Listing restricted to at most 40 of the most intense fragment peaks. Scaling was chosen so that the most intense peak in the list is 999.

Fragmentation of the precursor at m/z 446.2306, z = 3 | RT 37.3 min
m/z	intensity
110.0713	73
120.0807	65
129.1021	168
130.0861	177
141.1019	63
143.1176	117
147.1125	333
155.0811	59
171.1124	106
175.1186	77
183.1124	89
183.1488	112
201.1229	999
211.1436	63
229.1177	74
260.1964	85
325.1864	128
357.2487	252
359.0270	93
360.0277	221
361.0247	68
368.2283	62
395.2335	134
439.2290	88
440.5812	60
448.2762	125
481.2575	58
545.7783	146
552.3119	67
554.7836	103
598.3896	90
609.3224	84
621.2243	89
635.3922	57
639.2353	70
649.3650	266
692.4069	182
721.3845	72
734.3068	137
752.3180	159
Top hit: DLEEDHAGIPLK
Match probability: 99%
Modifications: none; Theoretical neutral mass: 1335.6670 Da; Mass error: +2.2 ppm; Share of listed intensity explained: 55%; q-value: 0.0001; Neutral mass: 1335.670 Da
Fragment annotation: {"110.0713": "imm H", "129.1021": "y1-H2O", "130.0861": "y1-NH3", "143.1176": "internal GI-CO", "147.1125": "y1", "171.1124": "internal GI", "183.1488": "internal IP-CO", "201.1229": "a2", "211.1436": "internal IP", "229.1177": "b2", "260.1964": "y2", "357.2487": "y3", "368.2283": "y7^2", "481.2575": "y9-H2O^2", "545.7783": "y10-H2O^2", "554.7836": "y10^2", "598.3896": "y6"}

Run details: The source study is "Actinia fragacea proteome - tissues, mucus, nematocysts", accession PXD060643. Source species: Actinia fragacea. Experimental condition: material: nematocysts; extract: SDT buffer protein extract, trypsin digest. Enzyme: trypsin. The instrument in this experiment was Q Exactive HF.